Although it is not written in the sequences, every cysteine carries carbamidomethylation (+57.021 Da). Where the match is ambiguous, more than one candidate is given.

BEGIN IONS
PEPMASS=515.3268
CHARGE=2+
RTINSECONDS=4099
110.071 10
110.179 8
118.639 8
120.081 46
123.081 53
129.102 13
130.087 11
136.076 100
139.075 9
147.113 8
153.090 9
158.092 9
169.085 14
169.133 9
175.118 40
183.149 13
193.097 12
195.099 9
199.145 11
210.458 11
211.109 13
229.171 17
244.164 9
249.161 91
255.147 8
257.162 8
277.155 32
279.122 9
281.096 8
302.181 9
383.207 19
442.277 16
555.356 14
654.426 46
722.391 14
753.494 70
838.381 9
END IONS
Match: YIVVLPVAR
Est. probability: 0.99
Chemical formula: C50H84N12O11
Mass error: +0.8 ppm
Bond coverage: 5 of 8
Protein: Uncharacterized protein (PTTT1_LOCUS5717, A0A8J9SW73)
Taxon: Phaeodactylum tricornutum
Measured neutral mass: 1028.639 Da
Peak annotations:
| m/z | ion |
|---|---|
| 136.076 | Imm-Y |
| 158.092 | y1-NH3 |
| 175.118 | y1 |
| 199.145 | int VV |
| 249.161 | a2 |
| 277.155 | b2 |
| 442.277 | y4 |
| 555.356 | y5 |
| 654.426 | y6 |
| 753.494 | y7 |

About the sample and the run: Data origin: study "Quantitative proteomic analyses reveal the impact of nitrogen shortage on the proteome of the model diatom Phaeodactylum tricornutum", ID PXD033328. Sample from Phaeodactylum tricornutum. The study provides a reference proteome of the model diatom Phaeodactylum tricornutum under nitrogen shortage. Cells were grown for 7 days in triplicate flasks in nitrogen-rich (10N10P) or nitrate-free (00N10P) artificial seawater medium, and proteomes were compared by label-free quantitative proteomics. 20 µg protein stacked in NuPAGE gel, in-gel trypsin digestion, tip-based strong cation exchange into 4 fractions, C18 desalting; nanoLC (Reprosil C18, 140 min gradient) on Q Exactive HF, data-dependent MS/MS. Conditions of this sample: strain: Pt1 CCMP2561; material: cells; time: 7 days. Protein cleavage by trypsin. MS2 spectra: HCD, acquired on Q Exactive HF.